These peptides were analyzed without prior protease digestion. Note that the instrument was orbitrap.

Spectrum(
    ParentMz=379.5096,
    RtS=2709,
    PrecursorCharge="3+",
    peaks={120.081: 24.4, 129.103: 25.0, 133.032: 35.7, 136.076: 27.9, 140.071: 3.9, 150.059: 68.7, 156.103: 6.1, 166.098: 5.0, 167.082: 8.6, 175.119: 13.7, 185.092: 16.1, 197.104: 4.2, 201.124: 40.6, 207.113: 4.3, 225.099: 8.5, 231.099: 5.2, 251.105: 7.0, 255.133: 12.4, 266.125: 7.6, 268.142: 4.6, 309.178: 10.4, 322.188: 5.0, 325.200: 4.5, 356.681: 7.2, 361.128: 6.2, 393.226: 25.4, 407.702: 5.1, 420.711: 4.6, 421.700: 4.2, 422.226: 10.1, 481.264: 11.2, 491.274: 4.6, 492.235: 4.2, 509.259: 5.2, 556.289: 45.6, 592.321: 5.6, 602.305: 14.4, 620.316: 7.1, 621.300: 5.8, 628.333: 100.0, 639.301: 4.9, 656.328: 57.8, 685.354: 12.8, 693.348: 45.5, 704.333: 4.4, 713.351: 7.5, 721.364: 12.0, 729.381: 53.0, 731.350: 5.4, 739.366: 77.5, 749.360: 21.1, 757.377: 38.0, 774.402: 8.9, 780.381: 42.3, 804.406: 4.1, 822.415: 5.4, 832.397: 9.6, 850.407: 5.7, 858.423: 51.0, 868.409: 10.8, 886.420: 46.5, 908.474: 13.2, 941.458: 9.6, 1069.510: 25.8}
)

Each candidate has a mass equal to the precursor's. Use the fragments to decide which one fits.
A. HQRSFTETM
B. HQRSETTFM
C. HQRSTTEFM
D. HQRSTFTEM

It's A: HQRSFTETM. Tally of matched b and y ions: 9 for A, 5 for B, 5 for C and 7 for D.

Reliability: 99%
Matched peaks: y1 +M = 150.059; y2 +T = 251.105; b2 +HQ = 266.125; b3 +R = 422.226; b4 +S = 509.259; b4++ = 255.133; b5 +F = 656.328; b6 +T = 757.377; b7 +E = 886.420; b4-NH3 = 492.235; b5-NH3 = 639.301; b6-H2O = 739.366; b7-H2O = 868.409; a4 = 481.264; a5 = 628.333; a6 = 729.381; a7 = 858.423; F immonium = 120.081